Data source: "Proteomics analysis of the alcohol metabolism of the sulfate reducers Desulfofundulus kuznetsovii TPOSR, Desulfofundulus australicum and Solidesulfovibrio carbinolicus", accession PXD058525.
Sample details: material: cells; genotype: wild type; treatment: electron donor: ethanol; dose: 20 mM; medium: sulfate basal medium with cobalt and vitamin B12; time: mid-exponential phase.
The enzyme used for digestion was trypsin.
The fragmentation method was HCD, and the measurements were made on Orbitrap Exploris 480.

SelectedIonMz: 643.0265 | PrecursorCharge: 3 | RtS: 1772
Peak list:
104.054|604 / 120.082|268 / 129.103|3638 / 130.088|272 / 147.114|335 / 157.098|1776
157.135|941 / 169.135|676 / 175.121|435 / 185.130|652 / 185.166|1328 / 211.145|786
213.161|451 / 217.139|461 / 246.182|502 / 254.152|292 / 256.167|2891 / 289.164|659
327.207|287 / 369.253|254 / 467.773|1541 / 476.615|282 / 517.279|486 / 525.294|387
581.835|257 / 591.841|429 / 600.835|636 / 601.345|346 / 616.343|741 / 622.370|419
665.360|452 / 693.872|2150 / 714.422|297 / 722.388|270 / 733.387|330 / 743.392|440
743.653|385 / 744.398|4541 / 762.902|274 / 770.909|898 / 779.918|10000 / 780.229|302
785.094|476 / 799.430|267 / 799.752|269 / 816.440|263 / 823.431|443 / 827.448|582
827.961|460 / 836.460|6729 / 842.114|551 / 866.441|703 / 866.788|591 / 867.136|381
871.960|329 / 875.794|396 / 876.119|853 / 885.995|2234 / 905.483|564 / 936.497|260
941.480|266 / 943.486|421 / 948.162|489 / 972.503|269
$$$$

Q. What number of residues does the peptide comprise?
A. 19 residues in total.

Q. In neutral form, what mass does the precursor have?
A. Mass (neutral) 1926.058 Da, computed as (m/z − 1.00728) × 3.

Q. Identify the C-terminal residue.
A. Arginine, i.e. R.

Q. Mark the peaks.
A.
y1 +R	175.121
y3 +GG	289.164
y5 +VE	517.279
y6 +V	616.343
y12++	665.360
y13++ +G	693.872
y14++ +T	744.398
y15++ +A	779.918
y16++ +I	836.460
y17++ +V	885.995
b2 +GV	157.098
b3 +V	256.167
b4 +I	369.253
y11-H2O++	591.841
y15-H2O++	770.909
y16-H2O++	827.448
a2	129.103
int IA-CO	157.135
int IA	185.130
int VI-CO	185.166
int VI	213.161

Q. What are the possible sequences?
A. GVVIATGETVRDIVVEGGR
How sure: firm
Alternative assignments: n/a

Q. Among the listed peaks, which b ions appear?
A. b2, b3 and b4.